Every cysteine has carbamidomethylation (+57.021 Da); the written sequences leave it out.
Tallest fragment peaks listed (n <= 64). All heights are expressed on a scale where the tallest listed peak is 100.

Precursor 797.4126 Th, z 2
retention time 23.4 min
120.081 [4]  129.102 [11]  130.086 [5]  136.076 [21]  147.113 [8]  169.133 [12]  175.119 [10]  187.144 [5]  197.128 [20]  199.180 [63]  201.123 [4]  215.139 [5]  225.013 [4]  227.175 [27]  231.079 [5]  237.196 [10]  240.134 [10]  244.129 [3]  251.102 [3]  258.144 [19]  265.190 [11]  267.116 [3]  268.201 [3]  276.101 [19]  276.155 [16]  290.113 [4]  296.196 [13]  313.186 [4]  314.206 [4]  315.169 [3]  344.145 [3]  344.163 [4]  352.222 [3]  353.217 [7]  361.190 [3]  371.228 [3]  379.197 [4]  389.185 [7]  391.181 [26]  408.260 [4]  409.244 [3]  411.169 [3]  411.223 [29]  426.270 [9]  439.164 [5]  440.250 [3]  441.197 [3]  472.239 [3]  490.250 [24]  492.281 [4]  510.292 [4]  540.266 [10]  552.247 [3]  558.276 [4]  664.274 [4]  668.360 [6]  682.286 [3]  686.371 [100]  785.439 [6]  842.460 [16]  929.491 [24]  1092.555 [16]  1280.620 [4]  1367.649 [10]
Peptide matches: {"LLSGMYSGVPVVDEK": "99%"}
Chemical formula: C71H116N16O23S
Intensity explained: 79%
Bonds covered: 12 of 14
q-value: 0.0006
Measured neutral mass: 1592.811 Da
Residues the ladder does not order: P10-V11
Fragment ions:
129.102: y1-18
130.086: y1-17
136.076: imm(Y)
147.113: y1
169.133: internal-VP-28
197.128: internal-VP
199.180: a2
201.123: internal-LS
227.175: b2
244.129: internal-SGV
251.102: internal-YS
258.144: y2-18
276.101: internal-SGM
276.155: y2
296.196: b3-18
314.206: b3
344.145: internal-VDE
353.217: b4-18
371.228: b4
389.185: internal-LSGM
391.181: y3
411.223: internal-PVVD
439.164: internal-SGMY
472.239: y4-18
490.250: y4
540.266: internal-PVVDE
668.360: y6-18
686.371: y6
785.439: y7
842.460: y8
929.491: y9
1092.555: y10
1280.620: y12
1367.649: y13

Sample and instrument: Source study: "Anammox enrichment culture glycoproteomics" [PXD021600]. Species in the dataset: Candidatus Kuenenia stuttgartensis and Candidatus Brocadia sapporoensis. Protease: trypsin. Fragment spectra were generated by HCD and measured on Q Exactive.